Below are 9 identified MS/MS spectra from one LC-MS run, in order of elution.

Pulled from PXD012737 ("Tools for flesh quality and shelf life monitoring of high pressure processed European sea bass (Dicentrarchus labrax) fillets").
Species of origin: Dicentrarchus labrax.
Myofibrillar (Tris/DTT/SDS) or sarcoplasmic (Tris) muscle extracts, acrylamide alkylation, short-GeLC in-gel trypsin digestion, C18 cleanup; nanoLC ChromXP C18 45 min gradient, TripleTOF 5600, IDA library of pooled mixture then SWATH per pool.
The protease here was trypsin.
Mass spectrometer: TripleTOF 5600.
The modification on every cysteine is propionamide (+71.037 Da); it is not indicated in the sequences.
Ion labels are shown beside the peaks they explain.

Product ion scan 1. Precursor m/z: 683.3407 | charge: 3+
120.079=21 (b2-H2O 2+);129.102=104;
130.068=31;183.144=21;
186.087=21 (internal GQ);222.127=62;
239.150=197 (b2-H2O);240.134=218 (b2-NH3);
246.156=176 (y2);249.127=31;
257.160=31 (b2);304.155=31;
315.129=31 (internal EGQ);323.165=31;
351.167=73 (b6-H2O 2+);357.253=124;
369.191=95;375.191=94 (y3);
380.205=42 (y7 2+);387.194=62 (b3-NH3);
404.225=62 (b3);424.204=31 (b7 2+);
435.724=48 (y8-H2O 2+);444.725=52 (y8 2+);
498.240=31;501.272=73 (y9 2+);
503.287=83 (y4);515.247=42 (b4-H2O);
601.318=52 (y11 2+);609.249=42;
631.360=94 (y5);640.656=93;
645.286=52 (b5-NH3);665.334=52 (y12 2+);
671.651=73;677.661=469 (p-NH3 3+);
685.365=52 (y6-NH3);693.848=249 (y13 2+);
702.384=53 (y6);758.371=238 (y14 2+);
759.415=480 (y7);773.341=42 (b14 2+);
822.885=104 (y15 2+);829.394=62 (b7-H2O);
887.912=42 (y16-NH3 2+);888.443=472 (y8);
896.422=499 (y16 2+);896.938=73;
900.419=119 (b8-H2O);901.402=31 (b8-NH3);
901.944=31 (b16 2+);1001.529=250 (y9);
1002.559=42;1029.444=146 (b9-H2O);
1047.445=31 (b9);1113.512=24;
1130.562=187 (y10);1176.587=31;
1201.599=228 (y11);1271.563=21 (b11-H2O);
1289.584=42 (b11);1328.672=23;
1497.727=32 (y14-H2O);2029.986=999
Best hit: QKFEEGQAELEGAQKEAR (99%)
Chemical formula: C86H138N26O32
Calculated mass: 2046.9970 Da
Backbone bonds with an ion: 15 of 17

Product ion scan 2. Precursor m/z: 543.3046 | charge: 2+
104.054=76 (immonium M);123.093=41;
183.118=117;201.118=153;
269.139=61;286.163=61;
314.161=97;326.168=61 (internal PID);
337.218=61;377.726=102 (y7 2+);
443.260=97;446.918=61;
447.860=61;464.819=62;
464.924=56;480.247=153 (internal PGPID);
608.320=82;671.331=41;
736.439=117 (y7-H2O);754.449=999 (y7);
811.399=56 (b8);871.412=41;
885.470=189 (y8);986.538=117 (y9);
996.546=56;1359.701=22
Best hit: VTMPGPIDKK (90%)
Chemical formula: C48H84N12O14S
Calculated mass: 1084.5951 Da
Backbone bonds with an ion: 4 of 9
From protein: Synaptopodin 2-like protein (myoz1a, A0A8C4EC90)
Species: Dicentrarchus labrax

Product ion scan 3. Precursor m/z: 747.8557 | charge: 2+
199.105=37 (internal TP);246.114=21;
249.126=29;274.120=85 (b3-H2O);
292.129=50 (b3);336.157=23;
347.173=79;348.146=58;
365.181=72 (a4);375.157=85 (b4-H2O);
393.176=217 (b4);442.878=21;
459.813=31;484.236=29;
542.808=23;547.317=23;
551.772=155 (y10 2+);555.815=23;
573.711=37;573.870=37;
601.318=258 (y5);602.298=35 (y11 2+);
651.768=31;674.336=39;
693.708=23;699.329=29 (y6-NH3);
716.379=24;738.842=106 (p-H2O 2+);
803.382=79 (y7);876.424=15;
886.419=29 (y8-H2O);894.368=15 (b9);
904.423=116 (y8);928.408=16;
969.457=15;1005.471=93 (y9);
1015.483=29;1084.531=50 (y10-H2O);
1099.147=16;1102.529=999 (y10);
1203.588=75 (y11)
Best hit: GSFTPTTSDPVTER (90%)
Chemical formula: C63H99N17O25
Calculated mass: 1493.6998 Da
Backbone bonds with an ion: 6 of 13
From protein: Nebulin (NEB, A0A8C4F3W3)
Species: Dicentrarchus labrax

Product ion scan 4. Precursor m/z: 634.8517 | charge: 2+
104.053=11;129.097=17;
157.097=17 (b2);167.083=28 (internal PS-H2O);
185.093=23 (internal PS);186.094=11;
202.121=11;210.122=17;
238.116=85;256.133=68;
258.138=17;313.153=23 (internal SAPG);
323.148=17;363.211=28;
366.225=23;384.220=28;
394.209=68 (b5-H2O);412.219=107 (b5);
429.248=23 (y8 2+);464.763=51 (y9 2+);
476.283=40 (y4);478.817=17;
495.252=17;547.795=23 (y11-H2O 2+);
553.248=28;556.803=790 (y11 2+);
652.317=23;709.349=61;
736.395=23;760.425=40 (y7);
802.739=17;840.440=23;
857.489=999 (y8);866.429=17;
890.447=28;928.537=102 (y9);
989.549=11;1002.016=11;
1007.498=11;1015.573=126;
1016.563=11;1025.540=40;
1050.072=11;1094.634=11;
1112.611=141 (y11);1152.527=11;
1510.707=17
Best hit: GVPSAPGQVISTR (90%)
Chemical formula: C54H93N17O18
Calculated mass: 1267.6884 Da
Backbone bonds with an ion: 5 of 12
From protein: Myomesin-2 (myom2b, A0A8P4G035)
Species: Dicentrarchus labrax

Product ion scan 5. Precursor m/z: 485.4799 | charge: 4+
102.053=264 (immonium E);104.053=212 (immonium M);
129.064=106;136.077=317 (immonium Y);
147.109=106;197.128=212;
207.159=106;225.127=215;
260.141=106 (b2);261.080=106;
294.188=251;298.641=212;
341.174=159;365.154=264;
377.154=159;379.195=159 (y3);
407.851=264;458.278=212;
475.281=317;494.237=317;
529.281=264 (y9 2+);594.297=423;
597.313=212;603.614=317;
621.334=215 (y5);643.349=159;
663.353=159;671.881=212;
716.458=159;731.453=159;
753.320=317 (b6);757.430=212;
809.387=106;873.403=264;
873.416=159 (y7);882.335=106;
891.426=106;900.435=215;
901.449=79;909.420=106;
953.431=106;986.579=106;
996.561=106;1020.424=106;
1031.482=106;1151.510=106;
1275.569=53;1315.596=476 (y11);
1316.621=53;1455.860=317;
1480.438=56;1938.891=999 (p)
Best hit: MKNSYEEALDHLETMK (90%)
Chemical formula: C82H131N21O29S2
Calculated mass: 1937.8863 Da
Backbone bonds with an ion: 7 of 15

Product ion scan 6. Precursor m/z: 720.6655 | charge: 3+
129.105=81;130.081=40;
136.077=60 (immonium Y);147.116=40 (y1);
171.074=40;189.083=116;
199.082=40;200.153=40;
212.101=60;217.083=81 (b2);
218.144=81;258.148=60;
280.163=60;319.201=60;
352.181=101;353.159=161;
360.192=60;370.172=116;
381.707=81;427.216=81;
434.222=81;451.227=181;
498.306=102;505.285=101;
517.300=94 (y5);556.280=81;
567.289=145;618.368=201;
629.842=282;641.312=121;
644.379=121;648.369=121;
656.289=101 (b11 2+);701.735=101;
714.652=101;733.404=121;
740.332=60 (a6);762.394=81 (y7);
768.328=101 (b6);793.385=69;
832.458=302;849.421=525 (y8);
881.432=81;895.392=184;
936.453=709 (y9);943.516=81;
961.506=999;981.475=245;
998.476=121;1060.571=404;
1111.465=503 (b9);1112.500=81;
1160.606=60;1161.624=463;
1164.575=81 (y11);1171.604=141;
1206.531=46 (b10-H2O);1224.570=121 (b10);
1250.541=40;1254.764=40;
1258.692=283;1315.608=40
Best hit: SEYKMEIDDLSSNMEAVAK (90%)
Chemical formula: C90H146N22O35S2
Calculated mass: 2158.9762 Da
Backbone bonds with an ion: 9 of 18

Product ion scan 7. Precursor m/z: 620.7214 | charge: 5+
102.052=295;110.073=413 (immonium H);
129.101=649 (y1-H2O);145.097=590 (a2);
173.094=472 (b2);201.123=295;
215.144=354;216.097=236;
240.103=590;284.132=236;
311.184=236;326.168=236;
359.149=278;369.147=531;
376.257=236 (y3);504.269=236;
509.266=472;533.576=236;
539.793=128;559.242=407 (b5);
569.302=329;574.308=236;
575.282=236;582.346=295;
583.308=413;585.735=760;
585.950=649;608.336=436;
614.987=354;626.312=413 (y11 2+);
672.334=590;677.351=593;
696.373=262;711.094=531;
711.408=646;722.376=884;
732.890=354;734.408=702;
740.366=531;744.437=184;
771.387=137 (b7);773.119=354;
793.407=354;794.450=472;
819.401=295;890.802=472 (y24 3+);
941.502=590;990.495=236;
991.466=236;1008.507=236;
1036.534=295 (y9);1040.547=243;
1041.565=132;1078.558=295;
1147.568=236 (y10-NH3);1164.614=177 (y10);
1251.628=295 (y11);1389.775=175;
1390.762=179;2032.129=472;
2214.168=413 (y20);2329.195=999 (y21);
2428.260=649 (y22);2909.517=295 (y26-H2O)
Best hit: TAEQELVDASERVGLLHSQNTSLMNTKK (90%)
Chemical formula: C129H219N39O47S
Calculated mass: 3098.5666 Da
Backbone bonds with an ion: 10 of 27

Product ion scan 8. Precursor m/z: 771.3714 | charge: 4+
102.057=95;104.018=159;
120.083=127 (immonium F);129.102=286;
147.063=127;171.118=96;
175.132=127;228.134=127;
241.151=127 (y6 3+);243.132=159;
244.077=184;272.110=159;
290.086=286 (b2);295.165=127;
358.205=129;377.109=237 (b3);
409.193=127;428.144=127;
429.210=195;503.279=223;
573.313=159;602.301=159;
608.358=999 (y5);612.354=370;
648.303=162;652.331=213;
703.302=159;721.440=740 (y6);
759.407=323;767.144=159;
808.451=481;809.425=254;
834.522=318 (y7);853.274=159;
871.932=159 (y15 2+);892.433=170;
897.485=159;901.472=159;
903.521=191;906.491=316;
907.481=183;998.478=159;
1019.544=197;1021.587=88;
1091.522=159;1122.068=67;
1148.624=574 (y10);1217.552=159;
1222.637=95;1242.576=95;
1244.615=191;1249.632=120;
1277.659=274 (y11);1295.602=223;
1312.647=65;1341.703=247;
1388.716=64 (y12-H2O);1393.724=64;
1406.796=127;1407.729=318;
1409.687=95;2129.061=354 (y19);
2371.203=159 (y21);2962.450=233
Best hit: CDSSTFEISVEAAHQEEQADILSAFKR (90%)
Chemical formula: C131H204N36O48S
Calculated mass: 3081.4349 Da
Backbone bonds with an ion: 10 of 26

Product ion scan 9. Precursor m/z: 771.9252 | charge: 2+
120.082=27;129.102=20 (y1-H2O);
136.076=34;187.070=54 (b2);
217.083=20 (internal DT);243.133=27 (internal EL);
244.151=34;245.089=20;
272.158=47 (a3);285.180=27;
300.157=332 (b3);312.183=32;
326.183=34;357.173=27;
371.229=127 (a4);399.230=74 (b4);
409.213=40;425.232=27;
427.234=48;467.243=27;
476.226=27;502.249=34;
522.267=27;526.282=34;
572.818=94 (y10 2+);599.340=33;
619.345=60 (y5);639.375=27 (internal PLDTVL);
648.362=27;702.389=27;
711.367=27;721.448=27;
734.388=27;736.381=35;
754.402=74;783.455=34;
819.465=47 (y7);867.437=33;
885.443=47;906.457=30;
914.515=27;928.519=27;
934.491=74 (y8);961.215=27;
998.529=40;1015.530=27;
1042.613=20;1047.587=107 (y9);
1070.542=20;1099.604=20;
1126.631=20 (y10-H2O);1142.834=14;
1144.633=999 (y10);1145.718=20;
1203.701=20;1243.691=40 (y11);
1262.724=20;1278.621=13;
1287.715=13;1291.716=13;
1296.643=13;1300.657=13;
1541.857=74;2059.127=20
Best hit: GELVPLDTVLDMIK (99%)
Chemical formula: C69H119N15O22S
Calculated mass: 1541.8375 Da
Backbone bonds with an ion: 7 of 13
From protein: Adenylate kinase isoenzyme 1 (AK1, A0A8C4DBM1)
Species: Dicentrarchus labrax